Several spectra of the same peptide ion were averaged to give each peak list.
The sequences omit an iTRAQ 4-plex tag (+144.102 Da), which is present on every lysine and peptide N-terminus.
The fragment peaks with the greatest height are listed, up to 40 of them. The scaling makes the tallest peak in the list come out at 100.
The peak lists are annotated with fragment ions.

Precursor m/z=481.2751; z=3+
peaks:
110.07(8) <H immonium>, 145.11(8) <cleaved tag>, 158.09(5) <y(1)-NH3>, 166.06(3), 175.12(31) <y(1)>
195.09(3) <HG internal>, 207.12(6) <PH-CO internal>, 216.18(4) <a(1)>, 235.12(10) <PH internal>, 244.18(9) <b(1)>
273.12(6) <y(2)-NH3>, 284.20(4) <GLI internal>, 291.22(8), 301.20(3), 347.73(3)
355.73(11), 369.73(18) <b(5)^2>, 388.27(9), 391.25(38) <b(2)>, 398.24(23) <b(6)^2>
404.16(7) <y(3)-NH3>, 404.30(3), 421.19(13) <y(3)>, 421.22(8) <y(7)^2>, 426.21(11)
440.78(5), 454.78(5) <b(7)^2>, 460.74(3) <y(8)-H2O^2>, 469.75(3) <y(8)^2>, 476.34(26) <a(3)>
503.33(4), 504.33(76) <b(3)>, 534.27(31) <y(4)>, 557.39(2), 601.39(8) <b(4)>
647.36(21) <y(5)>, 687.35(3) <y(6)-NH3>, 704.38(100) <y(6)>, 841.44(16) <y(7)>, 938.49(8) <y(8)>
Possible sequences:
  VFIPHGLIMDR, probability 0.99
Molecular formula: C64[13C]3H108N17[15N]O15S; Monoisotopic mass: 1440.8033 Da; Matched intensity: 89%; Backbone bonds with an ion: 9 of 10

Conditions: The sample was sourced from Plasmodium falciparum. How were the ions fragmented? By HCD.